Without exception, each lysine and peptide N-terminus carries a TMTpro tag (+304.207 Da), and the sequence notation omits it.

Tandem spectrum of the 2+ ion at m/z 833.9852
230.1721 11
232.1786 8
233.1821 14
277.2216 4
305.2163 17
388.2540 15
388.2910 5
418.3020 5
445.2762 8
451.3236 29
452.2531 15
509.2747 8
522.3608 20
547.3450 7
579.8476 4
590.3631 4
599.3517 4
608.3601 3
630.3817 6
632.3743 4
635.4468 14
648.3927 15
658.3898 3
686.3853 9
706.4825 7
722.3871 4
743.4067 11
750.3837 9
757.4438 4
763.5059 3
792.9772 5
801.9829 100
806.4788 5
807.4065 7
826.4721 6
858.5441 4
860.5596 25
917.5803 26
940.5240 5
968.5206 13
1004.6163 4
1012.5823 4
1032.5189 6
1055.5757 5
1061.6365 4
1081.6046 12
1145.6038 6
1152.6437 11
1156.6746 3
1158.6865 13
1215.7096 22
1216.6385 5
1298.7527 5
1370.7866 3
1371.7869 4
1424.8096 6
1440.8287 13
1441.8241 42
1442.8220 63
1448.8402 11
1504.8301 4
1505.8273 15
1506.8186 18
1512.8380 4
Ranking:
1) M(+15.99)GPGSGPGALAK | very strong, 99%
Elemental formula: C60[13C]14H125N15[15N]4O21S | Calculated monoisotopic mass: 1665.9369 Da | Matched intensity: 56% | Bond coverage: 11 of 11 | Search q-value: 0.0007 | Taxon: Mus musculus
Annotation: 305.2163 -> intact tag, 445.2762 -> b2-64, 451.3236 -> y1, 452.2531 -> b1, 509.2747 -> b2, 522.3608 -> y2, 579.8476 -> y10(2+), 599.3517 -> y11-18(2+), 608.3601 -> y11(2+), 635.4468 -> y3, 686.3853 -> b5-64, 706.4825 -> y4, 722.3871 -> a5, 743.4067 -> b6-64, 750.3837 -> b5, 763.5059 -> y5, 801.9829 -> precursor-64(2+), 807.4065 -> b6, 860.5596 -> y6, 917.5803 -> y7, 968.5206 -> b9-64, 1004.6163 -> y8, 1032.5189 -> b9, 1061.6365 -> y9, 1081.6046 -> b10-64, 1145.6038 -> b10, 1152.6437 -> b11-64, 1158.6865 -> y10, 1215.7096 -> y11, 1216.6385 -> b11

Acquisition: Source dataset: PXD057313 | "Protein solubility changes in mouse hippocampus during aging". The specimen is from Mus musculus. Sample details: run type: fraction series; material: hippocampus; fraction: 8. Digested with trypsin. Acquired on Orbitrap Exploris 480 with HCD.